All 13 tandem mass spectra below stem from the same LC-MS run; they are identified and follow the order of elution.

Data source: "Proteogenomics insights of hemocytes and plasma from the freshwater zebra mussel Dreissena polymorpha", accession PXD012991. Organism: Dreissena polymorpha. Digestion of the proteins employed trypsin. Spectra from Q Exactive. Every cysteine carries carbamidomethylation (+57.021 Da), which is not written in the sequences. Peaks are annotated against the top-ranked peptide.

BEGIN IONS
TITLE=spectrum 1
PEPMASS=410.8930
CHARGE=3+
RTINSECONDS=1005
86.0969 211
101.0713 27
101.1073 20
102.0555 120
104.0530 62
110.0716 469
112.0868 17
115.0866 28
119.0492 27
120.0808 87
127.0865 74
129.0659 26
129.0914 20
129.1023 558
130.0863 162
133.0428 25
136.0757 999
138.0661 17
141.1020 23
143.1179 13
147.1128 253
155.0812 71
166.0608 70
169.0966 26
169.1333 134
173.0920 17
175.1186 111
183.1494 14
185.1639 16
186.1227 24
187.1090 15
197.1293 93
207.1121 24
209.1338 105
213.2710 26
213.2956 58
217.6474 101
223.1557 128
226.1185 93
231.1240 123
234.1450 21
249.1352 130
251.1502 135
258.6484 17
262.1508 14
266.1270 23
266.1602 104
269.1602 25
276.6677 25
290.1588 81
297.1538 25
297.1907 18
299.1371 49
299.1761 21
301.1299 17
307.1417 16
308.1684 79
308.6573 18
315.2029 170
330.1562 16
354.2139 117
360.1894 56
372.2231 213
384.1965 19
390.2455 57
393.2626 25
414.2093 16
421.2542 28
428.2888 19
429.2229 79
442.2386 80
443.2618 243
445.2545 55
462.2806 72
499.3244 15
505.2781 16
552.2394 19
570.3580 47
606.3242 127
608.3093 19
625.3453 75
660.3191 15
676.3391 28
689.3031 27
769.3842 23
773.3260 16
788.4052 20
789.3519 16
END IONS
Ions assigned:
mz,ion
147.1128,y1 +K
315.2029,y3 +PA
372.2231,y4 +G
443.2618,y5 +A
606.3242,y6 +Y
769.3842,y7 +Y
290.1588,y8^3+ +V
266.1602,b2 +KH
462.2806,b4 +PV
625.3453,b5 +Y
788.4052,b6 +Y
129.1023,y1-18
130.0863,y1-17
297.1907,y3-18
354.2139,y4-18
249.1352,b2-17
445.2545,b4-17
101.1073,a1
101.0713,AG-28 internal
127.0865,GP-28 internal
129.0659,AG internal
141.1020,PA-28 internal
155.0812,GP internal
169.0966,PA internal
169.1333,PV-28 internal
197.1293,PV internal
226.1185,AGP internal
297.1538,AGPA internal
360.1894,PVY internal
110.0716,immonium H
136.0757,immonium Y
Rank 1: KHPVYYAGPAK [99%]
Formula: C59H87N15O14
Share of listed intensity explained: 65%
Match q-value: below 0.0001
Protein's organism: Dreissena polymorpha

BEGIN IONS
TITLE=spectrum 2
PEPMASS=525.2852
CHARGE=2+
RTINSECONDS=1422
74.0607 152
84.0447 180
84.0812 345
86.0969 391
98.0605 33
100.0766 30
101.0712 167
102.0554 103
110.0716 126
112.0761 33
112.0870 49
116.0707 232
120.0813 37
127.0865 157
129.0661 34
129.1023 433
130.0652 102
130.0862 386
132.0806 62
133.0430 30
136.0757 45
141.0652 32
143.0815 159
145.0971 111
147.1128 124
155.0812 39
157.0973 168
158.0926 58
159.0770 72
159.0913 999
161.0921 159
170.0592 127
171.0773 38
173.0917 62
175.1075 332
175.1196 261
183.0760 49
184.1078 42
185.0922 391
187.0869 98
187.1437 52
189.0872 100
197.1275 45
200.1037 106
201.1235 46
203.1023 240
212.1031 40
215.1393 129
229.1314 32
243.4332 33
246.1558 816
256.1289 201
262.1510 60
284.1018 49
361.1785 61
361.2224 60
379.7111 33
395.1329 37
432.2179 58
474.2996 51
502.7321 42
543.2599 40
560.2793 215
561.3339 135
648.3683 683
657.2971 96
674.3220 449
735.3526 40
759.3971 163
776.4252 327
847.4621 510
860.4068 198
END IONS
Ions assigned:
mz,ion
175.1196,y1 +R
262.1510,y2 +S
361.2224,y3 +V
474.2996,y4 +L
561.3339,y5 +S
648.3683,y6 +S
776.4252,y7 +Q
847.4621,y8 +A
203.1023,b2 +TT
158.0926,y1-17
759.3971,y7-17
379.7111,y7-18^2+
185.0922,b2-18
256.1289,b3-18
74.0607,a1
175.1075,a2
84.0447,immonium Q-17
86.0969,immonium L/I
101.0712,immonium Q
112.0870,immonium R-17
Rank 1: TTAQSSLVSR [99%]
Formula: C42H76N14O17
Share of listed intensity explained: 38%
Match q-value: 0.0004

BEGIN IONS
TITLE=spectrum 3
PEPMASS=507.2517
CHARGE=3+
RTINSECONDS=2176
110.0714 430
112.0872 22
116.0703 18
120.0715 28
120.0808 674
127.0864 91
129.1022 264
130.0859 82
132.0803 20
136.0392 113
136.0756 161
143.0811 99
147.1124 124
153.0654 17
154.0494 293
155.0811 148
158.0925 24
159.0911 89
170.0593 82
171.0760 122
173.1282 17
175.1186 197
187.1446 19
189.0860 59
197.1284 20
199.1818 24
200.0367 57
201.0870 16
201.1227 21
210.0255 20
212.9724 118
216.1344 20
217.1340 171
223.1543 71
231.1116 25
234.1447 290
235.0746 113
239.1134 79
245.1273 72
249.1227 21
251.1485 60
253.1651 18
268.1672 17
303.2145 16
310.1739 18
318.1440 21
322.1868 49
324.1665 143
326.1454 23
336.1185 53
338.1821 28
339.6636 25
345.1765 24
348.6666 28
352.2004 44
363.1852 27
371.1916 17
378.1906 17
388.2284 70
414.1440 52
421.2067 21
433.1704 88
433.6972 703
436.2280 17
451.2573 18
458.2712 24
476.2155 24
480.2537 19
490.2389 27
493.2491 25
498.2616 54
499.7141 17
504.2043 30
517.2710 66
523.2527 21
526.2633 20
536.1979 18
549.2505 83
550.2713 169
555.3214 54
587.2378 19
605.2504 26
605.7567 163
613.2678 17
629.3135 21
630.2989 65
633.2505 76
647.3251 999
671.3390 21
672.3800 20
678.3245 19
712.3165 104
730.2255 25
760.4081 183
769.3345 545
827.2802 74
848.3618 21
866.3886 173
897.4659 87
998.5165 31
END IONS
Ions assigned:
mz,ion
175.1186,y1 +R
322.1868,y2 +F
436.2280,y3 +N
493.2491,y4 +G
550.2713,y5 +G
647.3251,y6 +P
324.1665,y6^2+
760.4081,y7 +L
897.4659,y8 +H
998.5165,y9 +T
235.0746,b2 +SM[Oxidation]
158.0925,y1-17
630.2989,y6-17
171.0760,b2-64
268.1672,LPG internal
326.1454,PGGN internal
338.1821,VTH internal
110.0714,immonium H
112.0872,immonium R-17
120.0808,immonium F
Rank 1: SM[Oxidation]STVTHLPGGNFR [90%]
Formula: C64H102N20O21S
Share of listed intensity explained: 37%
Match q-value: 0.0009
Protein's organism: Dreissena polymorpha
Likely co-fragmented peptide: FPGYDAESK, 2+, precursor 507.23. Ions: y1 147.1124, y2 234.1447, b2 245.1273, y3 363.1852, y5 549.2505, y6 712.3165, y7 769.3345, y8 866.3886

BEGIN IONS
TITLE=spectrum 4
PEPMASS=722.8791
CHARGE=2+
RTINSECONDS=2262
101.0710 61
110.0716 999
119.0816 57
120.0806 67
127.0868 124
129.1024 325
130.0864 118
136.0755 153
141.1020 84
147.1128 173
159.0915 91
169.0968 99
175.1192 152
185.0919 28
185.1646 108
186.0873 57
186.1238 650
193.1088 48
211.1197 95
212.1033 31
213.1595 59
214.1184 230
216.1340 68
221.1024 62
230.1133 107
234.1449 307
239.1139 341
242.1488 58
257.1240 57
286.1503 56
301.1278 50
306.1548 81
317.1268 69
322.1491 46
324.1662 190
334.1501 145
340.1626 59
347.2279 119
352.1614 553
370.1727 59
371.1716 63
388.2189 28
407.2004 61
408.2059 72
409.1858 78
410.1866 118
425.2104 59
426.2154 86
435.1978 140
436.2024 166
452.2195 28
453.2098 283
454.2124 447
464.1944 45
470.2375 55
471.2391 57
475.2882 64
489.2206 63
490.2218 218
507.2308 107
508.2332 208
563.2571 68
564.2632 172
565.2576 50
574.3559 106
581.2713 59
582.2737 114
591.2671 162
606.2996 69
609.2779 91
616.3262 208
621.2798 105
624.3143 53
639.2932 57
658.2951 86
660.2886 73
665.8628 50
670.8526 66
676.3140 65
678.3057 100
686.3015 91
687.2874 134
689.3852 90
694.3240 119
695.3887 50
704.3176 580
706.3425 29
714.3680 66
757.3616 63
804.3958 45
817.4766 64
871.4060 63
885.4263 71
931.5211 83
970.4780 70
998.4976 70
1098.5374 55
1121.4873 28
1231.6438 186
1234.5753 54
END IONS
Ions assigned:
mz,ion
147.1128,y1 +K
234.1449,y2 +S
347.2279,y3 +L
475.2882,y4 +Q
574.3559,y5 +V
689.3852,y6 +D
817.4766,y7 +K
931.5211,y8 +N
1231.6438,y11 +GGW
616.3262,y11^2+
665.8628,y12^2+ +V
214.1184,b2 +NV
871.4060,b8
436.2024,b8^2+
970.4780,b9 +V
1098.5374,b10 +Q
129.1024,y1-18
130.0864,y1-17
216.1340,y2-18
186.1238,a2
714.3680,prec-17^2+
301.1278,GGW internal
101.0710,immonium Q
159.0915,immonium W
Rank 1: NVGGWNKDVQLSK [99%]
Formula: C63H101N19O20
Share of listed intensity explained: 28%
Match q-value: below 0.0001
Protein's organism: Dreissena polymorpha

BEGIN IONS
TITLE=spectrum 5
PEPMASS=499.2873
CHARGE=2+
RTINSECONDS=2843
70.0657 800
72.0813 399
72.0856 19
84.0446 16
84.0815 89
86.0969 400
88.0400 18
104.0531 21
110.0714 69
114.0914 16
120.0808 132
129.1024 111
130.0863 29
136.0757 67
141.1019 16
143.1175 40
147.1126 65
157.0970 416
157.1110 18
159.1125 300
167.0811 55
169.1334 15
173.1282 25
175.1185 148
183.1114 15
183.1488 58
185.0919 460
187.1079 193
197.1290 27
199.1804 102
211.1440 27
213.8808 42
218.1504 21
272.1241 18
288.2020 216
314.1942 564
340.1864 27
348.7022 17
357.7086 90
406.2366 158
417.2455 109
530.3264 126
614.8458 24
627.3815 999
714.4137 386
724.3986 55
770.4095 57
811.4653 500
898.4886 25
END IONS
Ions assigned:
mz,ion
175.1185,y1 +R
288.2020,y2 +L
417.2455,y3 +E
530.3264,y4 +L
627.3815,y5 +P
314.1942,y5^2+
714.4137,y6 +S
357.7086,y6^2+
811.4653,y7 +P
406.2366,y7^2+
898.4886,y8 +S
187.1079,b2 +VS
348.7022,y6-18^2+
159.1125,a2
157.0970,SP-28 internal
167.0811,SP-18 internal
183.1488,PL-28 internal
185.0919,SP internal
211.1440,PL internal
272.1241,SPS internal
340.1864,PLE internal
70.0657,immonium P
72.0813,immonium V
84.0446,immonium E-18
86.0969,immonium L/I
Rank 1: VSPSPLELR [99%]
Formula: C44H76N12O14
Share of listed intensity explained: 86%
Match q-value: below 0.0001
Protein's organism: Dreissena polymorpha

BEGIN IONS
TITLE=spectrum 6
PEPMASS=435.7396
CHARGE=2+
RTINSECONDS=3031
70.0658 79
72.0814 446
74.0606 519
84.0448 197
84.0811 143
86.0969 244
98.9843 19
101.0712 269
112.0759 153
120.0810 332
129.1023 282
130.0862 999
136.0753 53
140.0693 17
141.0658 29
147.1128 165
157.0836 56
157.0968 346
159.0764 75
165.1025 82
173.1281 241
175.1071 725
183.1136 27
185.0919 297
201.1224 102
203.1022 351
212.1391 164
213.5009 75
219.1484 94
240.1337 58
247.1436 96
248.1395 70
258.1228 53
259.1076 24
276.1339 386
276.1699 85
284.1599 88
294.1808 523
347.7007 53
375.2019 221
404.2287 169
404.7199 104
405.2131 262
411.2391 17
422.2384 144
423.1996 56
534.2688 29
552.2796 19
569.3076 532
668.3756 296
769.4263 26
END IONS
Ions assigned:
mz,ion
147.1128,y1 +K
294.1808,y2 +F
422.2384,y3 +Q
569.3076,y4 +F
668.3756,y5 +V
769.4263,y6 +T
203.1022,b2 +TT
129.1023,y1-18
130.0862,y1-17
276.1699,y2-18
404.2287,y3-18
405.2131,y3-17
552.2796,y4-17
185.0919,b2-18
284.1599,b3-18
74.0606,a1
175.1071,a2
173.1281,TV-28 internal
183.1136,TV-18 internal
201.1224,TV internal
219.1484,VF-28 internal
247.1436,VF internal
248.1395,FQ-28 internal
276.1339,FQ internal
375.2019,VFQ internal
423.1996,FQF internal
72.0814,immonium V
84.0448,immonium Q-17
84.0811,immonium K-17
101.0712,immonium Q
120.0810,immonium F
Rank 1: TTVFQFK [99%]
Formula: C42H63N9O11
Share of listed intensity explained: 83%
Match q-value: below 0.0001
Protein's organism: Dreissena polymorpha

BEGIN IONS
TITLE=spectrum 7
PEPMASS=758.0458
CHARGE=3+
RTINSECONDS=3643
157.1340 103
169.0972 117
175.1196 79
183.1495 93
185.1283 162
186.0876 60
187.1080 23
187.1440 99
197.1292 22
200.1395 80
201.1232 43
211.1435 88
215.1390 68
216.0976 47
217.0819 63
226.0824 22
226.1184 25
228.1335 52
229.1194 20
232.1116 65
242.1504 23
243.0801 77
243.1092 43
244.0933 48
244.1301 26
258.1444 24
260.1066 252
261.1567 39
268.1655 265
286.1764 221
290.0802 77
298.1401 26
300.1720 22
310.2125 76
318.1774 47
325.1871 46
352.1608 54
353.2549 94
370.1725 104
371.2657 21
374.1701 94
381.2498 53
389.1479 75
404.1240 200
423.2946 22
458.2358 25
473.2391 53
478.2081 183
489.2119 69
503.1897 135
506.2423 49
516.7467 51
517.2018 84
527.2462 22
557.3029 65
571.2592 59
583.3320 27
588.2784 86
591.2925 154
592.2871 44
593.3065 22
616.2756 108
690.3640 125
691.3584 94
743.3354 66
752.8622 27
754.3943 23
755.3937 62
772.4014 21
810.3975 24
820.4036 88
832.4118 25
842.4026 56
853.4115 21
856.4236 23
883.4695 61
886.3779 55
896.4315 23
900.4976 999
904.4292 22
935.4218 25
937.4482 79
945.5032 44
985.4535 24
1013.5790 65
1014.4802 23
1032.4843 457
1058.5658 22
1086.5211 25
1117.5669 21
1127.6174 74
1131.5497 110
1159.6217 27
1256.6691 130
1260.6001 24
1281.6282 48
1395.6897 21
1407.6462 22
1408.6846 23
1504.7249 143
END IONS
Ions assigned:
mz,ion
506.2423,y4
691.3584,y6 +GK
820.4036,y7 +E
935.4218,y8 +D
1032.4843,y9 +P
516.7467,y9^2+
1131.5497,y10 +V
1260.6001,y11 +E
1407.6462,y12 +F
1504.7249,y13 +P
752.8622,y13^2+
853.4115,y15^2+ +SN
937.4482,y17^2+ +PA
185.1283,b2 +LA
286.1764,b3 +T
258.1444,y2-18
489.2119,y4-17
1014.4802,y9-18
985.4535,y18-17^2+
268.1655,b3-18
381.2498,b4-18
157.1340,a2
370.1725,PASN internal
374.1701,PFE internal
473.2391,PFEV internal
527.2462,PDEGK internal
Rank 1: LATLPASNPFEVPDEGKTEEK [90%]
Formula: C100H158N24O36
Share of listed intensity explained: 31%
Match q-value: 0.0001
Protein's organism: Dreissena polymorpha

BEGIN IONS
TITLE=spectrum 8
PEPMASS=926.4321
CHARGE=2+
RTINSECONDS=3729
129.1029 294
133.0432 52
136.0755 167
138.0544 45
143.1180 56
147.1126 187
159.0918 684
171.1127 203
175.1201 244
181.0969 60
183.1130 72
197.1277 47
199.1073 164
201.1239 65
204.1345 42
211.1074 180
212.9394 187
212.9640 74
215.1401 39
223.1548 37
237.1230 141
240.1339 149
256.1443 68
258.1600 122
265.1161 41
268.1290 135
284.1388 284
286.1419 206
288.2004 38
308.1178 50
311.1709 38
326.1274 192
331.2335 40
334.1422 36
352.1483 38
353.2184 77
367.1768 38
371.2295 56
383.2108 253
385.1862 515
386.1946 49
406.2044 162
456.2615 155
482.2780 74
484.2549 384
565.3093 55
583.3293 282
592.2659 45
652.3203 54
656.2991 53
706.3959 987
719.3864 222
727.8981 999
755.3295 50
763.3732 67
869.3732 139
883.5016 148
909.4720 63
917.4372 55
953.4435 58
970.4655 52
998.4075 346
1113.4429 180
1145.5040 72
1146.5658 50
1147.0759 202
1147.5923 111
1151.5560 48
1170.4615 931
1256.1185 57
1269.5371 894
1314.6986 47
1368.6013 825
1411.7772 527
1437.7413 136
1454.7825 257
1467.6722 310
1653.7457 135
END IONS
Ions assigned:
mz,ion
175.1201,y1 +R
406.2044,y4 +GSS
592.2659,y6 +GE
755.3295,y7 +Y
869.3732,y8 +N
998.4075,y9 +E
1113.4429,y10 +D
1170.4615,y11 +G
1269.5371,y12 +V
1368.6013,y13 +V
1467.6722,y14 +V
1653.7457,y15 +W
199.1073,b2 +TP
385.1862,b3 +W
484.2549,b4 +V
583.3293,b5 +V
181.0969,b2-18
367.1768,b3-18
565.3093,b5-18
171.1127,a2
456.2615,a4
256.1443,PW-28 internal
284.1388,PW internal
482.2780,PWVV internal
136.0755,immonium Y
159.0918,immonium W
Rank 1: TPWVVVGDENYGEGSSR [99%]
Formula: C80H118N22O29
Share of listed intensity explained: 50%
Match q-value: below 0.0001

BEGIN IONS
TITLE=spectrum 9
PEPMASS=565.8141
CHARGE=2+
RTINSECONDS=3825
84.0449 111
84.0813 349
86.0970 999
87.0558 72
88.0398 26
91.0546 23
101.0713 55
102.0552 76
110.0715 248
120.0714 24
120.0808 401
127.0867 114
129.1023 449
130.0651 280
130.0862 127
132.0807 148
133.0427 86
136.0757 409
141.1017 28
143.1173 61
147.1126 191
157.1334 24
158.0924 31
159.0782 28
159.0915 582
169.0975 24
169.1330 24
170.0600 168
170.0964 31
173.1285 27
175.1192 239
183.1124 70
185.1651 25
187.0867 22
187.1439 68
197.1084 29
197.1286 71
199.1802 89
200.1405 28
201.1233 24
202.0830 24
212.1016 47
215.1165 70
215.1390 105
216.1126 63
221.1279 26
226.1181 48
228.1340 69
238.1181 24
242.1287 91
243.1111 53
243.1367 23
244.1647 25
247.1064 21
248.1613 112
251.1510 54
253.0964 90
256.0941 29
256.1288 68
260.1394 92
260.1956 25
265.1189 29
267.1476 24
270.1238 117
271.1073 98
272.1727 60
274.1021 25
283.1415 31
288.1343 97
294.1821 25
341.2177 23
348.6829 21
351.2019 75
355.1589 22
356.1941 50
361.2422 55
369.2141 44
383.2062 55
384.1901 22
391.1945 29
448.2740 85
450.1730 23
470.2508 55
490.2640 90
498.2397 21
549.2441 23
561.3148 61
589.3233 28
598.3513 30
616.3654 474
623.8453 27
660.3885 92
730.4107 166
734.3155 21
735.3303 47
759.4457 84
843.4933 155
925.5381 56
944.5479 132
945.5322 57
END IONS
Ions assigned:
mz,ion
147.1126,y1 +K
248.1613,y2 +T
361.2422,y3 +L
448.2740,y4 +S
616.3654,y6 +PA
730.4107,y7 +N
843.4933,y8 +L
944.5479,y9 +T
288.1343,b2 +WT
129.1023,y1-18
130.0862,y1-17
251.1510,y5-18^2+
598.3513,y6-18
270.1238,b2-18
383.2062,b3-18
498.2397,b4-17
260.1394,a2
238.1181,PAS-18 internal
256.1288,PAS internal
283.1415,NPA internal
369.2141,PASL internal
84.0813,immonium K-17
86.0970,immonium L/I
87.0558,immonium N
159.0915,immonium W
Rank 1: WTLNPASLTK [99%]
Formula: C52H83N13O15
Share of listed intensity explained: 47%
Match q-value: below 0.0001
Protein's organism: Dreissena polymorpha

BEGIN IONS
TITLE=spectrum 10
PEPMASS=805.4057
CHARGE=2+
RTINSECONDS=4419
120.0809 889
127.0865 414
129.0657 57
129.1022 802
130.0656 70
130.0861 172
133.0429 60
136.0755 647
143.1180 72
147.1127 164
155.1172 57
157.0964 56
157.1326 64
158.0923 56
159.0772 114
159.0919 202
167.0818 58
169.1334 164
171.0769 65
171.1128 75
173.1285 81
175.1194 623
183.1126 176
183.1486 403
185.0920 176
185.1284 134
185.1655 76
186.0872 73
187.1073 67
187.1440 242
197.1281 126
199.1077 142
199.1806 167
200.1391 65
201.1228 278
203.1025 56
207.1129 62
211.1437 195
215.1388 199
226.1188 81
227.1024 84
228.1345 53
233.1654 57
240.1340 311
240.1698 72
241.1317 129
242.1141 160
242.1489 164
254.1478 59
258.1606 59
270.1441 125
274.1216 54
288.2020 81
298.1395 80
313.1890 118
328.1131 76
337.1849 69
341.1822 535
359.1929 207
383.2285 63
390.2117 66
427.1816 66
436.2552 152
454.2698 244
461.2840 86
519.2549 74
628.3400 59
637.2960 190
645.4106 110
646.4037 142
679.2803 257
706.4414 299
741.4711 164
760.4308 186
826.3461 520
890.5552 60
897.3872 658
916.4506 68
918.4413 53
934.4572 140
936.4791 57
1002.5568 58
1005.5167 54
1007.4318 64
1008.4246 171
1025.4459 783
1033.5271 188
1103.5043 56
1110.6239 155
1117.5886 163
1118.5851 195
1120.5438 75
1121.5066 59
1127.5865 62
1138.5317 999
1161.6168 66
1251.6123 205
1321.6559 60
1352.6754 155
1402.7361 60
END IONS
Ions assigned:
mz,ion
175.1194,y1 +R
390.2117,y3 +NT
519.2549,y4 +E
679.2803,y5 +C
826.3461,y6 +F
897.3872,y7 +A
1025.4459,y8 +Q
1138.5317,y9 +L
1251.6123,y10 +I
1352.6754,y11 +T
159.0772,b2 +AS
359.1929,b4 +VT
158.0923,y1-17
258.1606,y2-18
1007.4318,y8-18
1008.4246,y8-17
1121.5066,y9-17
240.1340,b3-18
341.1822,b4-18
454.2698,b5-18
173.1285,VT-28 internal
183.1126,VT-18 internal
187.1073,SV internal
187.1440,TI-28 internal
197.1281,TI-18 internal
201.1228,VT internal
215.1388,TI internal
242.1489,LQ internal
313.1890,LQA internal
120.0809,immonium F
133.0429,immonium C(cam)
Rank 1: ASVTILQAFCENTR [99%]
Formula: C68H112N20O23S
Share of listed intensity explained: 49%
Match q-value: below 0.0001
Protein's organism: Dreissena polymorpha

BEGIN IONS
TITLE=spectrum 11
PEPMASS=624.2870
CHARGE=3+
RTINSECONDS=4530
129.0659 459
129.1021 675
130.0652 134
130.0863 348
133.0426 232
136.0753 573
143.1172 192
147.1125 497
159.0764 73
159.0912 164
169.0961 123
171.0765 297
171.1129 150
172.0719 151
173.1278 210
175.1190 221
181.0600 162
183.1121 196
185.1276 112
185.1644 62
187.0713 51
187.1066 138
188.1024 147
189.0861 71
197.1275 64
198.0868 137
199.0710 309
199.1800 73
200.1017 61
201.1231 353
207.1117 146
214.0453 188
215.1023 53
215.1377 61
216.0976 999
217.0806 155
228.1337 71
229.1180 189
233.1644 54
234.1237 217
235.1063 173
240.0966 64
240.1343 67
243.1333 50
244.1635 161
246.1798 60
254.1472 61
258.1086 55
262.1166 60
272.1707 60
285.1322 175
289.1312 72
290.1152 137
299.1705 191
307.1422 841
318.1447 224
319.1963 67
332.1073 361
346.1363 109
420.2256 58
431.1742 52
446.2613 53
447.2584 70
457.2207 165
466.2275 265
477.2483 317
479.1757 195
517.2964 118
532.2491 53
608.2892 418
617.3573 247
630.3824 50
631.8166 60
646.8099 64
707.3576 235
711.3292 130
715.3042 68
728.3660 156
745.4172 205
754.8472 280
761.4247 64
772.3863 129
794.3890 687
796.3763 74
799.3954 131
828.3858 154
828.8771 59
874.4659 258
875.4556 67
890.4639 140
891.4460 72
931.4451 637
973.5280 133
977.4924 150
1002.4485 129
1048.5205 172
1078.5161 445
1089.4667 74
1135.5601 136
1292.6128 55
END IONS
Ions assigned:
mz,ion
147.1125,y1 +K
307.1422,y2 +C
420.2256,y3 +L
477.2483,y4 +G
608.2892,y5 +M
707.3576,y6 +V
794.3890,y7 +S
931.4451,y8 +H
466.2275,y8^2+
1078.5161,y9 +F
1292.6128,y11 +DV
646.8099,y11^2+
711.3292,y12^2+ +E
754.8472,y13^2+ +S
828.3858,y14^2+ +F
216.0976,b2 +TN
129.1021,y1-18
130.0863,y1-17
289.1312,y2-18
290.1152,y2-17
457.2207,y8-18^2+
198.0868,b2-18
199.0710,b2-17
346.1363,b3-17
188.1024,a2
143.1172,GL-28 internal
169.0961,SV-18 internal
171.1129,GL internal
187.1066,SV internal
189.0861,SE-28 internal
207.1117,FS-28 internal
215.1023,DV internal
217.0806,SE internal
234.1237,NF-28 internal
235.1063,FS internal
262.1166,NF internal
285.1322,FH internal
332.1073,SED internal
431.1742,SEDV internal
479.1757,FSED internal
133.0426,immonium C(cam)
Rank 1: TNFSEDVFHSVMGLCK [99%]
Formula: C81H123N21O26S2
Share of listed intensity explained: 57%
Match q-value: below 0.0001
Protein's organism: Dreissena polymorpha

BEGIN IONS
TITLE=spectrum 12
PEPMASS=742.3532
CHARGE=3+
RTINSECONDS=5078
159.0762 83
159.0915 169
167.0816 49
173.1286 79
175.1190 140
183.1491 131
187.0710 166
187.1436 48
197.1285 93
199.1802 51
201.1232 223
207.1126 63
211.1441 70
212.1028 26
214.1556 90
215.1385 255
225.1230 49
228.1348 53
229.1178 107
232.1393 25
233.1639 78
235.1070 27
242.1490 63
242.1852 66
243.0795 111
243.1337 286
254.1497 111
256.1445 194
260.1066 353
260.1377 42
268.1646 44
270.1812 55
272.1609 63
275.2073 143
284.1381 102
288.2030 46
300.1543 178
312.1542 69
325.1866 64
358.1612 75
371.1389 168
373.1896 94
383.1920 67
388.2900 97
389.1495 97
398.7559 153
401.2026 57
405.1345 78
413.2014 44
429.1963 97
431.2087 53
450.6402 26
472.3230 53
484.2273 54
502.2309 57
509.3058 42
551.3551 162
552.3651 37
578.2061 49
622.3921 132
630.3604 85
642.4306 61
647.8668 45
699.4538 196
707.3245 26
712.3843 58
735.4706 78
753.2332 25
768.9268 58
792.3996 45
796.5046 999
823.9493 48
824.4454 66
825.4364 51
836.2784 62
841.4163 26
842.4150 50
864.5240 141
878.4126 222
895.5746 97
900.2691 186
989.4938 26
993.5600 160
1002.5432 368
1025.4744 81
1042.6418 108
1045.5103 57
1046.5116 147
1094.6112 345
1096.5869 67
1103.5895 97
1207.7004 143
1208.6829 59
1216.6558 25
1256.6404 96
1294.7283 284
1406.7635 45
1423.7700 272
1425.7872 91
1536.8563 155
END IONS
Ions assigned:
mz,ion
175.1190,y1 +R
288.2030,y2 +L
472.3230,y4 +LA
642.4306,y6 +GL
699.4538,y7 +G
796.5046,y8 +P
398.7559,y8^2+
895.5746,y9 +V
1042.6418,y10 +F
753.2332,b6
900.2691,b7 +M[Oxidation]
836.2784,b7-64
212.1028,PGG internal
228.1348,GGL internal
254.1497,VPG internal
325.1866,PGGL internal
431.2087,PWF internal
509.3058,PGGLLA internal
159.0915,immonium W
Rank 1: VGECM[Oxidation]CM[Oxidation]PWFVPGGLLALR [99%]
Formula: C98H153N25O26S4
Share of listed intensity explained: 24%
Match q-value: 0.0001
Protein's organism: Dreissena polymorpha

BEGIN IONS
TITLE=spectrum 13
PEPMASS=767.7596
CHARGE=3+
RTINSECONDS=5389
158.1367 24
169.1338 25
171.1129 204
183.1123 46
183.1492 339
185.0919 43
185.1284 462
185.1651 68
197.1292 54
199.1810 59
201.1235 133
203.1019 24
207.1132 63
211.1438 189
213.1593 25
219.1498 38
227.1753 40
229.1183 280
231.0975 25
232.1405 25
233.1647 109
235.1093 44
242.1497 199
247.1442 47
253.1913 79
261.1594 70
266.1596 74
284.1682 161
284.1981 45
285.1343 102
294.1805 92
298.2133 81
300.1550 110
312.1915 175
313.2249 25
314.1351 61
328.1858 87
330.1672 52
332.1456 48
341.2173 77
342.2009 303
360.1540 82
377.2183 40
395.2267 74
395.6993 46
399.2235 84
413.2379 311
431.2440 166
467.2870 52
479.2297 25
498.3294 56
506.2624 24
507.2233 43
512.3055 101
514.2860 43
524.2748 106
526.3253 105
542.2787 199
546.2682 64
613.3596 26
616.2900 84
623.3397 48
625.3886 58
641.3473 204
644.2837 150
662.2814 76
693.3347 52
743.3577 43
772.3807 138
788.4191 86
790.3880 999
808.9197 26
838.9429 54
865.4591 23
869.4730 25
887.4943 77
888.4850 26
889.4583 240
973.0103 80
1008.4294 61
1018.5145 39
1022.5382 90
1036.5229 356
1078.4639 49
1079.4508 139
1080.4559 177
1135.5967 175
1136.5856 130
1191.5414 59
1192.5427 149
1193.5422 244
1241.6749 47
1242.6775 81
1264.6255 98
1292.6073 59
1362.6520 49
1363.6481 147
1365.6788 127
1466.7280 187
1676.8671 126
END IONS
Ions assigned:
mz,ion
284.1682,y2 +HK
431.2440,y3 +F
546.2682,y4 +D
693.3347,y5 +F
790.3880,y6 +P
395.6993,y6^2+
889.4583,y7 +V
1036.5229,y8 +F
1135.5967,y9 +V
1264.6255,y10 +E
1365.6788,y11 +T
1466.7280,y12 +T
1676.8671,y14 +PI
838.9429,y14^2+
888.4850,y15^2+ +V
185.1284,b2 +AL
298.2133,b3 +L
413.2379,b4 +D
526.3253,b5 +L
625.3886,b6 +V
266.1596,y2-18
772.3807,y6-18
1018.5145,y8-18
395.2267,b4-18
498.3294,a5
294.1805,PIT-18 internal
312.1915,PIT internal
314.1351,TTE-18 internal
328.1858,DLV internal
330.1672,TEV internal
332.1456,TTE internal
342.2009,LLD internal
360.1540,PFD internal
507.2233,PFDF internal
542.2787,PITTE internal
641.3473,PITTEV internal
644.2837,PFDFH internal
Rank 1: ALLDLVPITTEVFVPFDFHK [99%]
Formula: C112H169N23O29
Share of listed intensity explained: 53%
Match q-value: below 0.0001
Protein's organism: Dreissena polymorpha